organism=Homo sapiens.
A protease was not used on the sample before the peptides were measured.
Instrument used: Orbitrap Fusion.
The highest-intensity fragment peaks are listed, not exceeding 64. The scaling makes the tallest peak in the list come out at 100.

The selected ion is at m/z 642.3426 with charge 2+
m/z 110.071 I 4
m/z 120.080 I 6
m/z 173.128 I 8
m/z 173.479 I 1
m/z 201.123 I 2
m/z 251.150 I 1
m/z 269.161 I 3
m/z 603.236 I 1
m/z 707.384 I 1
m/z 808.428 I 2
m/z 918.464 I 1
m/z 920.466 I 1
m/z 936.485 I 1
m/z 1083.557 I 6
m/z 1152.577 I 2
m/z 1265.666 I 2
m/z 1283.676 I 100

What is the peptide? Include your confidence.
* SLFQTSHTLHL: 99%

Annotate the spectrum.
parent at 1283.676; a2 at 173.128; y9 at 1083.557; immonium F at 120.080; immonium H at 110.071; y2 at 269.161; y7 at 808.428; b10 at 1152.577; b2 at 201.123; y6 at 707.384; y2-H2O at 251.150; y8 at 936.485

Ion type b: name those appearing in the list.
b2 and b10.

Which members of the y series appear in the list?
y2, y6, y7, y8 and y9.

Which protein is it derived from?
Cell cycle and apoptosis regulator protein 2 (CCAR2, Q8N163), residues 165 to 175.